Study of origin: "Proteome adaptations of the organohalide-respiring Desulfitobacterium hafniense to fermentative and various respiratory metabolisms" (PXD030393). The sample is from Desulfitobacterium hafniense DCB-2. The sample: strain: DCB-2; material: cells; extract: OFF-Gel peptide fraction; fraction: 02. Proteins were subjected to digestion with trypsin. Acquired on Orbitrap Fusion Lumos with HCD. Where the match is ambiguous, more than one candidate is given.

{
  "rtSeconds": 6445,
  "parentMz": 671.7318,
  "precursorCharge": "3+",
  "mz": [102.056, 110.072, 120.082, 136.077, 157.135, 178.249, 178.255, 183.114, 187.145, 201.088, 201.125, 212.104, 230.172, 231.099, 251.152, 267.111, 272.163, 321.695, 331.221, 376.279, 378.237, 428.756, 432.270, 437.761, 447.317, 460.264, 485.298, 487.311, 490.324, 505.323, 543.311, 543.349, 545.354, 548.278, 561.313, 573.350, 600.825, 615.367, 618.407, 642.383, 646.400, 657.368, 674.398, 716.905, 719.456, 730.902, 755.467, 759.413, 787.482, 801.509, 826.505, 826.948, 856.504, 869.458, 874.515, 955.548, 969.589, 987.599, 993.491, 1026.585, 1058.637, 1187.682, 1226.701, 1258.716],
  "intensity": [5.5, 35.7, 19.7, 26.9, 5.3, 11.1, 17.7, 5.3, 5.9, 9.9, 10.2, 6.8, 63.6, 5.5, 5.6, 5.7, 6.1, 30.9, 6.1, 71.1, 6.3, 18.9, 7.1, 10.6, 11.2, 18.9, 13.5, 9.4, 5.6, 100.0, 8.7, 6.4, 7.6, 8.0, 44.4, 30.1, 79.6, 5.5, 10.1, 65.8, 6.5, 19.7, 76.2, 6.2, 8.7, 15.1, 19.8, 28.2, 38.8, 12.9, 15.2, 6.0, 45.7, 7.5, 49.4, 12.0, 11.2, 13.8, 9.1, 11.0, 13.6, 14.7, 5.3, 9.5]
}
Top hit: (+229.16)-TTELISLAEALHEK(+229.16)
Match confidence: confident, 99%
Explained intensity: 65%
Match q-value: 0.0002
From protein: Phosphoribulokinase/uridine kinase (Dhaf_3054, B8G016)
Observed mass: 2012.174 Da
Peaks accounted for: y_2 = 505.323; b_4 = 674.398; y_1 = 376.279; y_3 = 642.383; whole tag = 230.172; b_6 = 874.515; b_6-H2O = 856.504; b_3 = 561.313; b_5 = 787.482; imm. H = 110.072; y_3^2+ = 321.695; y_4 = 755.467; y_5 = 826.505; b_9 = 1187.682; b_7 = 987.599; b_8 = 1058.637; y_6 = 955.548; b_7-H2O = 969.589; y_7 = 1026.585; internal-IS = 201.125; internal-AE = 201.088; b_10 = 1258.716; y_2-H2O = 487.311; b_2 = 432.270; a_4 = 646.400; y_4^2+ = 378.237; internal-SLA = 272.163; b_1 = 331.221; internal-HE = 267.111; internal-LH = 251.152; imm. E = 102.056; internal-TE = 231.099; internal-IS-H2O = 183.114; y_9 = 1226.701